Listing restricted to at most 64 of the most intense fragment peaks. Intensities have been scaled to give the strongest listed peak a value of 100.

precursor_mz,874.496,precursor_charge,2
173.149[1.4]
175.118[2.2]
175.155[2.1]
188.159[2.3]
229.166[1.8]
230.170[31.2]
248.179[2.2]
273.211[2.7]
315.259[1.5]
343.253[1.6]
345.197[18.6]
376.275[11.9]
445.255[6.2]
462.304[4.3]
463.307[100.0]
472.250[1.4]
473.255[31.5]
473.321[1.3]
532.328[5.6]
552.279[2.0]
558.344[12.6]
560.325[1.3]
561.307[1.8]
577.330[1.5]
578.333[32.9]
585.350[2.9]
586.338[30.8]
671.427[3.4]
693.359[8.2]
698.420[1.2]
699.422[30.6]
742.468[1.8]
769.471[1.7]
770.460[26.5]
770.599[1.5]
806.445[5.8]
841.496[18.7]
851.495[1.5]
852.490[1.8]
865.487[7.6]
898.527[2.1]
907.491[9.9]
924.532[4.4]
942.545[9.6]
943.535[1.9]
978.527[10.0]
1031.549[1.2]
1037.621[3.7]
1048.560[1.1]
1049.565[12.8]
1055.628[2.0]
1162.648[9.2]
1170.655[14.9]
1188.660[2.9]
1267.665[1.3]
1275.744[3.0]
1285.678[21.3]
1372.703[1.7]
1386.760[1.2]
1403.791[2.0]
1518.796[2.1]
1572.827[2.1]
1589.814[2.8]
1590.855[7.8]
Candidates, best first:
#1 (tmt)-DQILAATIDN(deam)SK(tmt) (confident)
Matched intensity: 88% | Bond coverage: 11 of 11 | Residues the ladder does not order: none
Explained peaks:
y2 463.307
y3 578.333
b2 473.255
whole tag 230.170
b3 586.338
b4 699.422
b5 770.460
b10 1285.678
b6 841.496
b1 345.197
b9 1170.655
y8 1049.565
a3 558.344
y1 376.275
y7 978.527
y6 907.491
b7 942.545
y9 1162.648
y4 693.359
p-H2O(2+) 865.487
a2 445.255
y5 806.445
b7-H2O 924.532
b8-H2O 1037.621
a4 671.427
y10 1275.744
b8 1055.628
y11 1403.791
y3-NH3 561.307
a5 742.468
b11 1372.703
b10-H2O 1267.665
y3-H2O 560.325
y8-H2O 1031.549
y11-NH3 1386.760

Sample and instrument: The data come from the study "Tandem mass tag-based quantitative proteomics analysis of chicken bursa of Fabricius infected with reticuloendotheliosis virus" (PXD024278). Sample species: Gallus gallus. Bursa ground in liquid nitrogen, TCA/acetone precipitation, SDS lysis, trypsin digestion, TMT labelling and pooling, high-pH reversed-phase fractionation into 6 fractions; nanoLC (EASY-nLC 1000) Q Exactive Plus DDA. Conditions of this sample: strain: specific-pathogen-free chicken; material: bursa of Fabricius; fraction: 5. Proteins were proteolysed with trypsin. Tandem mass spectra were obtained on Q Exactive Plus by means of HCD fragmentation.